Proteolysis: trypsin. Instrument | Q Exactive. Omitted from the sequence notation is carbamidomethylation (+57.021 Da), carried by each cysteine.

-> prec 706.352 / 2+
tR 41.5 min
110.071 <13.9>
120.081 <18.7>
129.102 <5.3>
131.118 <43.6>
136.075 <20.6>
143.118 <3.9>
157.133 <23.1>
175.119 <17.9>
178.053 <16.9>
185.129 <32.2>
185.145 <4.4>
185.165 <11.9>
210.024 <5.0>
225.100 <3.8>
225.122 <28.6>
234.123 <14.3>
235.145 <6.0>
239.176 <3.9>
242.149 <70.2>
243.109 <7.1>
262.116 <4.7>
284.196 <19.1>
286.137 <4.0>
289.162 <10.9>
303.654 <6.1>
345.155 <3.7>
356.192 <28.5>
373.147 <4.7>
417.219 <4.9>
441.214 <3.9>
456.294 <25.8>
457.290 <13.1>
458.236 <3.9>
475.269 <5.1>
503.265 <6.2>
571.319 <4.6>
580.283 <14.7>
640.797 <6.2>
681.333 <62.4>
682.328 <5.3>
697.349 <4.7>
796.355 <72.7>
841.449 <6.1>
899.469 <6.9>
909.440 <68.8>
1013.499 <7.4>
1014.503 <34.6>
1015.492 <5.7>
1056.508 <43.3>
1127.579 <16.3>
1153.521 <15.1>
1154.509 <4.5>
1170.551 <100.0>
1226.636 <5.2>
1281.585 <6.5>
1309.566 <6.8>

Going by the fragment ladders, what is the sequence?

Given a precursor m/z of 706.352 and a charge of 2+, the neutral mass equals 1410.689 Da.

y ions read from the C-terminal end; the starting point is water plus a proton (19.018):
y1 175.119: +156.101 = R
y2 289.162: +114.043 = N
y3 417.219: +128.057 = Q
y4 580.283: +163.064 = Y
y5 681.333: +101.050 = T
y6 796.355: +115.022 = D
y7 909.440: +113.085 = L/I
y8 1056.508: +147.068 = F
y9 1170.551: +114.043 = N
Last y ion to MH+: 241.15 = possibly L/I + Q (order not shown)

For the b series, read from the N-terminus and start from a proton (1.007):
b2 242.149: +241.142 = possibly L/I + Q (order not shown)
b3 356.192: +114.043 = N
b4 503.265: +147.073 = F

From these steps alone: [241.142 Da]NFLDTYQNR. Read L as L or I.

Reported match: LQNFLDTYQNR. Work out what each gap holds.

LQ accounts for the 241.142 gap (calc. 241.143).
Its calculated mass is 1410.689 Da, and the precursor gives 1410.689.

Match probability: 99%
Assignments: {"120.081": "imm(F)", "136.075": "imm(Y)", "175.119": "y1", "225.122": "b2-NH3", "234.123": "internal-NF-CO", "242.149": "b2", "243.109": "internal-QN", "262.116": "internal-NF", "289.162": "y2", "356.192": "b3", "417.219": "y3", "503.265": "b4", "580.283": "y4", "640.797": "y10-H2O++", "681.333": "y5", "697.349": "prec-H2O++", "796.355": "y6", "909.440": "y7", "1056.508": "y8", "1153.521": "y9-NH3", "1170.551": "y9", "1281.585": "y10-NH3"}